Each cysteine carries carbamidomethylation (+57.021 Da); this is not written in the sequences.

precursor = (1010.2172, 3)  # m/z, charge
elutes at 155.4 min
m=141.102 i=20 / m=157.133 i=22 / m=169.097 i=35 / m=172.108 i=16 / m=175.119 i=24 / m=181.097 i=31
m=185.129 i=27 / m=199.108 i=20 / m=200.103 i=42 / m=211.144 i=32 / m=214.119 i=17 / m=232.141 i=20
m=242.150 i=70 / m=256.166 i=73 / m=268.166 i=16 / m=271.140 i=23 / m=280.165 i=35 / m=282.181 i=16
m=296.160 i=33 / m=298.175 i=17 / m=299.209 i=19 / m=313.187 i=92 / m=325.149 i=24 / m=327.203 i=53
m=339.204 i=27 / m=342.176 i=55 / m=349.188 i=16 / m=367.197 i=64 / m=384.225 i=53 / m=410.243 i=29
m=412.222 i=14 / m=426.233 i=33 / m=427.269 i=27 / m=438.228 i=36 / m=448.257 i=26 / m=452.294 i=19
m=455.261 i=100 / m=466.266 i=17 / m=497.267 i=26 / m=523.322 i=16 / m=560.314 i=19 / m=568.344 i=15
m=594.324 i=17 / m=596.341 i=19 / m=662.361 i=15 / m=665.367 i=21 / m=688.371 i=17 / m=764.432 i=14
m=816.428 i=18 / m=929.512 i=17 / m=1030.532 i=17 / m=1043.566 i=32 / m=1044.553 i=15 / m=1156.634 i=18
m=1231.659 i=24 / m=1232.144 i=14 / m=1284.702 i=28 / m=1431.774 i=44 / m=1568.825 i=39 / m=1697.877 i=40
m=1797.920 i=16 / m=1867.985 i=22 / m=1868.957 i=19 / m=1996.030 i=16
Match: AAIQALPAPTVQAVEHFQLNLQQNTLGR
Assignment confidence: 0.99
Elemental formula: C134H218N40O40; Explained intensity: 54%; Backbone bonds with an ion: 18 of 27; Species: Proteus mirabilis; Observed mass: 3027.630 Da
Fragment assignments:
  455.261 b5
  313.187 int. AIQ
  256.166 b3
  367.197 b4-17
  384.225 b4
  1431.774 y12
  1697.877 y14
  1568.825 y13
  438.228 b5-17
  280.165 int. PTV-18
  426.233 int. PTVQ
  1043.566 y9
  410.243 int. QALP
  1284.702 y11
  427.269 a5
  175.119 y1
  1867.985 y16
  232.141 y2
  560.314 y5
  596.341 int. PTVQAV
  816.428 y7
  1156.634 y10
  688.371 y6
  929.512 y8
  594.324 int. PAPTVQ
  466.266 int. PAPTV
  298.175 int. PTV
  1996.030 y17
  282.181 int. ALP
  568.344 b6

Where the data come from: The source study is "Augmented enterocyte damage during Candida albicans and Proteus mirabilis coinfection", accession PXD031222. The study's record names Candida albicans and Proteus mirabilis HI4320. Conditions of this sample: strain: HI4320; medium: KBM cell culture medium; treatment: none (unconditioned medium); time: 5 h. Enzyme used for proteolysis: trypsin. Data were collected on Q Exactive HF.